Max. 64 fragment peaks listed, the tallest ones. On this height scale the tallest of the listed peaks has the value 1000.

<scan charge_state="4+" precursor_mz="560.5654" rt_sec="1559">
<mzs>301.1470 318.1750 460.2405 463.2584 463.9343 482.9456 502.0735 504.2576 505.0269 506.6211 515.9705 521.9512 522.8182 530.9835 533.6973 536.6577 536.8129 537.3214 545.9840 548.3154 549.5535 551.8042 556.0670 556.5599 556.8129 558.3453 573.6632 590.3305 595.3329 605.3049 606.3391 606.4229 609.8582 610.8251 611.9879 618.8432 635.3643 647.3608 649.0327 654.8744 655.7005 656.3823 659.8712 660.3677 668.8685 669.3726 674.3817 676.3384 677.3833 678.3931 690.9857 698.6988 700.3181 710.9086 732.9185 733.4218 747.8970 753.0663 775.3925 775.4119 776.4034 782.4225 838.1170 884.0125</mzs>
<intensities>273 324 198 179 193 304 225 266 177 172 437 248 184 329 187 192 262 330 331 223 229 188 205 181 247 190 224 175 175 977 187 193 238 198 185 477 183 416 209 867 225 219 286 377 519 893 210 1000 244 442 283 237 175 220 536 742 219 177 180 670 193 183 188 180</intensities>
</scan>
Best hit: TSRFLRTPLYTKVATWGNK
Match confidence: probable, 90%
Molecular formula: C103H163N29O27 | Precursor error: +2.3 ppm | Matched intensity: 33% | Cleavages seen: 8 of 18 | Observed mass: 2238.232 Da | Residues the ladder does not order: T1-L9, Y10-T11, N18-K19
Ion assignments:
318.1750  y3+
504.2576  y4+
605.3049  y5+
676.3384  y6+
775.4119  y7+
536.8129  b9++
668.8685  b11++
732.9185  b12++
660.3677  b17+++
301.1470  y3-NH3+
659.8712  b11-H2O++
556.0670  prec-H2O++++
733.4218  b12++ iso1

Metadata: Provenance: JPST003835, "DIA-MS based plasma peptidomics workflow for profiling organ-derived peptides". Derived from Mus musculus. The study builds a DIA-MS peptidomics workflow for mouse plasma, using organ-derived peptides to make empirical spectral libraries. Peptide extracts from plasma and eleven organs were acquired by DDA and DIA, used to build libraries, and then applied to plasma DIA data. The sample: material: liver; extract: endogenous peptide extract. No protease step here; the peptides were measured undigested. The mass spectrometer used for acquisition was timsTOF HT.